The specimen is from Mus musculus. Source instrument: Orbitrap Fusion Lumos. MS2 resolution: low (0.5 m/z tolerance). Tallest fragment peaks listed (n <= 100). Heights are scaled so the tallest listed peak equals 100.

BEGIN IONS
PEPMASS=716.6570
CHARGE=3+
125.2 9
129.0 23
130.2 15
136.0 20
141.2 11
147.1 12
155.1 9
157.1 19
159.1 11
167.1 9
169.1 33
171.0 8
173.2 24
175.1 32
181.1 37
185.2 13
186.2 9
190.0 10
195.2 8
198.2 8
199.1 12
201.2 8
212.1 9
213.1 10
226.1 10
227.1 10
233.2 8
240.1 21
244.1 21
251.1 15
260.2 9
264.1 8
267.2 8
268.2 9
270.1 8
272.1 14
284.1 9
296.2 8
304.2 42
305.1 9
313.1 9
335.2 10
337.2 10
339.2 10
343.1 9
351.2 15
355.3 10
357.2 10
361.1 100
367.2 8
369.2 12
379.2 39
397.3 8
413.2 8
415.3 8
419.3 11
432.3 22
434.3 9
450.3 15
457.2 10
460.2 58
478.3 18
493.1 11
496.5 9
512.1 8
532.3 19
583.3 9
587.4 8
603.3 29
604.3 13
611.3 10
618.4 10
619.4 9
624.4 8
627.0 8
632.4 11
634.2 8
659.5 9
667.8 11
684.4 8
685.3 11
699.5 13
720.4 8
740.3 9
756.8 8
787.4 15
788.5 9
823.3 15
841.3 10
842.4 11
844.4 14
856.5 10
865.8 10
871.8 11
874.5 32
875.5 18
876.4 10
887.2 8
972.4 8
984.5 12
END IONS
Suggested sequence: KTS[Phospho]DVETMSSQSALALDER (about even); else KT[Phospho]SDVETMSSQSALALDER (less likely)
From protein: Microtubule-associated protein 1B (Map1b, P14873) | Position in protein: 1472-1490
Fragment annotation, assuming the first:
157.1 → y1-H2O
175.1 → y1
199.1 → b3²⁺
213.1 → b2-NH3
304.2 → y2
369.2 → a3
379.2 → b3-H2O
512.1 → b4
532.3 → y4
603.3 → y5
604.3 → y5 isotope
611.3 → b5
632.4 → b12-H3PO4²⁺
667.8 → b13-H3PO4²⁺
684.4 → precursor-H3PO4³⁺
740.3 → b6
787.4 → y7
788.5 → y7 isotope
823.3 → b7-H2O
841.3 → b7
856.5 → y8-H2O or b16-H2O²⁺
874.5 → y8
875.5 → y8 isotope
972.4 → b8